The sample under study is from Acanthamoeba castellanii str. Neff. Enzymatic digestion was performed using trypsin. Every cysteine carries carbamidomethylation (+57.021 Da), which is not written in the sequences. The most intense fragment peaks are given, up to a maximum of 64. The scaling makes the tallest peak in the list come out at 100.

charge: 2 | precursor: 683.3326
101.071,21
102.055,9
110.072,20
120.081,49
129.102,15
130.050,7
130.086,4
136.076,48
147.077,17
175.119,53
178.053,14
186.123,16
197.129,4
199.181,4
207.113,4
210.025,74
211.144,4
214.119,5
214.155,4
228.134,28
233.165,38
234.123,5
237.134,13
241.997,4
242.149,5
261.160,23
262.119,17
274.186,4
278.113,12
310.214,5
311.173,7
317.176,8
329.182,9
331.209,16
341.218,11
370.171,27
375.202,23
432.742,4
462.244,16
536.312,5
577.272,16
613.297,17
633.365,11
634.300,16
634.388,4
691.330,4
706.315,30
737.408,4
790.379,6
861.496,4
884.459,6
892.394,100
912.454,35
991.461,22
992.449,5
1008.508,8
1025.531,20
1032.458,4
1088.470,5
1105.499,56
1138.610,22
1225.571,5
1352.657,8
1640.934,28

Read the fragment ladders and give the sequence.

Neutral mass 1364.651 Da (precursor m/z 683.3326, 2+).

y-ion series, C-terminus onward, starting at 19.018 (water plus a proton):
y1 175.119: +156.101 = R
y3 462.244: +287.125 = a gap that fits M + R, or T + W (order open)
y4 577.272: +115.028 = D
y5 706.315: +129.043 = E
y6 892.394: +186.079 = W
y7 991.461: +99.067 = V
y8 1105.499: +114.038 = N
Remainder from the last y ion to MH+: 260.16 = a gap that fits F + L/I (order open)

b series, N-terminal residue first, counted from a proton (1.007):
b2 261.160: +260.153 = a gap that fits F + L/I (order open)
b3 375.202: +114.042 = N

Result: [260.153]NVWED[287.125]R, incomplete where a mass is shown.

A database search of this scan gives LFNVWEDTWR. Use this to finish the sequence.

The gap of 260.153 is LF, calculated 260.152.
The gap of 287.125 is TW, calculated 287.127.
Peptide mass: 1364.651 Da (calculated).

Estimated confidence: almost certain, 99%
Assigned peaks:
175.12: y1
462.24: y3
577.27: y4
706.32: y5
892.39: y6
991.46: y7
1105.50: y8
261.16: b2
375.20: b3
1088.47: y8-17
233.17: a2
102.06: immonium E
120.08: immonium F